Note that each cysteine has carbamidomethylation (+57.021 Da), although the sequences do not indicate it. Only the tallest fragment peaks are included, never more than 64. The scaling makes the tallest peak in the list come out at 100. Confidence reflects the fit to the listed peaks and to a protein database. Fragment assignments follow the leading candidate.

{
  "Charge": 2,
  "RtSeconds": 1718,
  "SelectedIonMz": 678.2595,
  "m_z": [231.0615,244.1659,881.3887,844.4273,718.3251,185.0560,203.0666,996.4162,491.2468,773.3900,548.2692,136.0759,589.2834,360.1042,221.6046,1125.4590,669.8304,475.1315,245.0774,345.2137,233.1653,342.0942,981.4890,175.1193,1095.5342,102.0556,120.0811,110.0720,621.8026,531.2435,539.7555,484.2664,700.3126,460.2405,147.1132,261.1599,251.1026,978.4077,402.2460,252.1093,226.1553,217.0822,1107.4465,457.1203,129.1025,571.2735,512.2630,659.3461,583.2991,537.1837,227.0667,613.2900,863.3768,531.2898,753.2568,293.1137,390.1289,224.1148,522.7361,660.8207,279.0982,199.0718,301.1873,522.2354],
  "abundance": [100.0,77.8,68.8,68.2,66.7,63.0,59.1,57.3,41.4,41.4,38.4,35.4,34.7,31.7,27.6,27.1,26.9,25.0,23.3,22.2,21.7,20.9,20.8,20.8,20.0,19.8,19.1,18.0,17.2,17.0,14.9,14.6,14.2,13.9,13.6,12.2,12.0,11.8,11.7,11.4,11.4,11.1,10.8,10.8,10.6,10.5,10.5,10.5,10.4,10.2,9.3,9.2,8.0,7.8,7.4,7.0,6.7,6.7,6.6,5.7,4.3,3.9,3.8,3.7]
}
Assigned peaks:
ion	m/z
imm. E	102.0556
y1-H2O	129.1025
imm. Y	136.0759
y1	147.1132
internal-DT-H2O	199.0718
a2	203.0666
internal-DT	217.0822
y2-H2O	226.1553
internal-DE-H2O	227.0667
b2	231.0615
y2	244.1659
internal-DE	245.0774
internal-DY-CO	251.1026
internal-DY	279.0982
internal-YE	293.1137
b3-H2O	342.0942
y3	345.2137
b3	360.1042
b4-H2O	457.1203
y4	460.2405
b4	475.1315
internal-EDYE	537.1837
y5-H2O	571.2735
y5	589.2834
y6-H2O	700.3126
y6	718.3251
y7-H2O	863.3768
y7	881.3887
y8-H2O	978.4077
y8	996.4162
y9-H2O	1107.4465
y9	1125.4590
Best match: DDEDYEEDTPK
Match confidence: firm
Other candidates: none
Elemental formula: C55H78N12O28
Calculated monoisotopic mass: 1354.5048 Da
Error: -0.3 ppm
Intensity explained: 58%
Cleavages seen: 9 of 10

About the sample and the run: organism=Homo sapiens. The sample: material: bladder tissue; method: LC-MS/MS, Q Exactive HF. Fragmented using HCD.